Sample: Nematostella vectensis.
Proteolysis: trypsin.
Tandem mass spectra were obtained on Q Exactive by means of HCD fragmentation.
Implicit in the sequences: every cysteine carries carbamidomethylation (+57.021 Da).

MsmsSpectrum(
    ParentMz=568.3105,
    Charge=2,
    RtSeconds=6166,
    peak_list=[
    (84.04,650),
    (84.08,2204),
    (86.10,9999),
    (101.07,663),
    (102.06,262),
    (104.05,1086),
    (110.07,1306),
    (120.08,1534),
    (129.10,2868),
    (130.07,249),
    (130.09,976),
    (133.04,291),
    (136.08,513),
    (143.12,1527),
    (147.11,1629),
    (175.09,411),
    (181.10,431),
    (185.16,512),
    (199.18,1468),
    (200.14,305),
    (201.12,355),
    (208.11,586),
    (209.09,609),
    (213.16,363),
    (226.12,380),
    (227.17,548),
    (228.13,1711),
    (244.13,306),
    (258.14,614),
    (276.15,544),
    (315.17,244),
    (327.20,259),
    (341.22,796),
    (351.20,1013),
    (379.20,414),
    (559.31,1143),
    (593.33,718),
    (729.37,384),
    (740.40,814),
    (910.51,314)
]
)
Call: QPGLFGFIEK 99%
Molecular formula: C55H82N12O14 | Precursor mass error: -0.8 ppm | Share of listed intensity explained: 67% | Source protein: Phospholipid/glycerol acyltransferase domain-containing protein (NEMVEDRAFT_v1g117735, A7SGS1) | Residues: 260-269 | Species: Nematostella vectensis
Interpreted peaks: imm(L/I) 86.10 | y1-H2O 129.10 | imm(K-NH3) 84.08 | y1 147.11 | imm(F) 120.08 | p-H2O(2+) 559.31 | y1-NH3 130.09 | y6 740.40 | y5 593.33 | a1 101.07 | imm(E-H2O) 84.04 | y2-H2O 258.14 | b2-NH3 209.09 | b2-H2O 208.11 | y2 276.15 | b4-NH3 379.20 | b7-H2O 729.37 | b2 226.12 | y8 910.51 | imm(E) 102.06